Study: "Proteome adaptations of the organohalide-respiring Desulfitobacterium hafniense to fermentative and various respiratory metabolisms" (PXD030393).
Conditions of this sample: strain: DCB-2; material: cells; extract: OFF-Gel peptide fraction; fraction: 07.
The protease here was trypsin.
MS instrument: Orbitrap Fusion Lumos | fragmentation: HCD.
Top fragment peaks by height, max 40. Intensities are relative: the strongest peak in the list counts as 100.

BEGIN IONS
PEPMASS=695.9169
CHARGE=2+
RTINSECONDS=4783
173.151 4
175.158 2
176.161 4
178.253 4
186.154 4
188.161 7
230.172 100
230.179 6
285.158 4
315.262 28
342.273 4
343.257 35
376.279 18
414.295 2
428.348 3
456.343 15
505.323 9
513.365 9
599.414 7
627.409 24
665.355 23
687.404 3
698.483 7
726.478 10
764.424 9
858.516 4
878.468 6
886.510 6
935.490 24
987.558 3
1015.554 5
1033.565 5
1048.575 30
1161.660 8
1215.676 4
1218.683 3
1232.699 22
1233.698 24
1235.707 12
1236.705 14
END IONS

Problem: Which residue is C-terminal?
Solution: Lysine, written K.

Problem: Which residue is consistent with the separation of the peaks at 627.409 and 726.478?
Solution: The separation is 99.069, consistent with valine (V) at residue mass 99.068.

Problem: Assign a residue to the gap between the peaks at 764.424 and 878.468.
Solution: Measured gap 114.044 versus residue mass 114.043: a match to asparagine (N).

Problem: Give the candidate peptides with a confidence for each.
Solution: (+229.16)-ILGNVC(+57.02)EK(+229.16) - high, 99%

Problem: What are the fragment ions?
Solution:
- y1, 376.279
- y2, 505.323
- y3, 665.355
- y4, 764.424
- y5, 878.468
- y6, 935.490
- y7, 1048.575
- b1, 343.257
- b2, 456.343
- b3, 513.365
- b4, 627.409
- b5, 726.478
- b6, 886.510
- b7, 1015.554
- a1, 315.262
- a2, 428.348
- a4, 599.414
- a5, 698.483
- a6, 858.516
- a7, 987.558
- precursor-17^2, 687.404
- internal LGN, 285.158
- tag ion, 230.172

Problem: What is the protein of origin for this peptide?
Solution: Exonuclease RNase T and DNA polymerase III (Dhaf_2950, B8FYQ0), residues 106 to 113.